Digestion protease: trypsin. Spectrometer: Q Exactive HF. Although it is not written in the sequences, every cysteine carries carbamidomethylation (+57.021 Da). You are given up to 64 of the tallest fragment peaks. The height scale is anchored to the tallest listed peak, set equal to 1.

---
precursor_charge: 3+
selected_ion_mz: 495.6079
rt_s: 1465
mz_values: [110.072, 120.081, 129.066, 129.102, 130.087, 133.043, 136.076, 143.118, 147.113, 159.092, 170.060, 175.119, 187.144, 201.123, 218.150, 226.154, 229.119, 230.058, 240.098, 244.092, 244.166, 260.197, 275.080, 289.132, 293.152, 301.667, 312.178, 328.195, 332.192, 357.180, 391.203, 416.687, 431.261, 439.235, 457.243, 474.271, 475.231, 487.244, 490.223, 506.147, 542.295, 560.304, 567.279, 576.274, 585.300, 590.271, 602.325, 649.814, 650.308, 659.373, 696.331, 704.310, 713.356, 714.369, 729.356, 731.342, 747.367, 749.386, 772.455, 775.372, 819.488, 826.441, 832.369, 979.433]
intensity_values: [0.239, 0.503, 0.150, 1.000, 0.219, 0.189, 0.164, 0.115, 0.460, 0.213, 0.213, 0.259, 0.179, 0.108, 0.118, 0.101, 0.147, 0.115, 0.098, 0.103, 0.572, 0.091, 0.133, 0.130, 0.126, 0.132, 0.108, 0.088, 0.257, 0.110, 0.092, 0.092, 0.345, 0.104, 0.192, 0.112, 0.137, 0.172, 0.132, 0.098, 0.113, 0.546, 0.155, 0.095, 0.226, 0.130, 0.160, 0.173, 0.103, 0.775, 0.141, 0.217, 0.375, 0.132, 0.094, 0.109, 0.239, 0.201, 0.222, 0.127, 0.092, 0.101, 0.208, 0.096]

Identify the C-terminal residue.
K, that is, lysine.

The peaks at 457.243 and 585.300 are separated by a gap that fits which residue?
That is a gap of 128.057, so it matches glutamine (Q) (residue mass 128.059).

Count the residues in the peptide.
A total of 13 residues.

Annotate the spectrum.
147.11 -> y1 +K; 218.15 -> y2 +A; 332.19 -> y3 +N; 431.26 -> y4 +V; 560.30 -> y5 +E; 659.37 -> y6 +V; 772.46 -> y7 +L; 328.20 -> b3 +KQA; 457.24 -> b4 +E; 585.30 -> b5 +Q; 293.15 -> b5^2; 713.36 -> b6 +Q; 357.18 -> b6^2; 826.44 -> b7 +L; 129.10 -> y1-18; 130.09 -> y1-17; 201.12 -> y2-17; 542.30 -> y5-18; 120.08 -> b2-18^2; 439.24 -> b4-18; 696.33 -> b6-17; 229.12 -> VE internal

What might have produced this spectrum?
KQAEQQLVEVNAK, confident
Probably co-isolated: CNCAFGANDYHR/3 at m/z 495.53, with 175.12 -> y1; 275.08 -> b2; 312.18 -> y2; 506.15 -> b4; 590.27 -> y4; 704.31 -> y5; 832.37 -> y7; 979.43 -> y8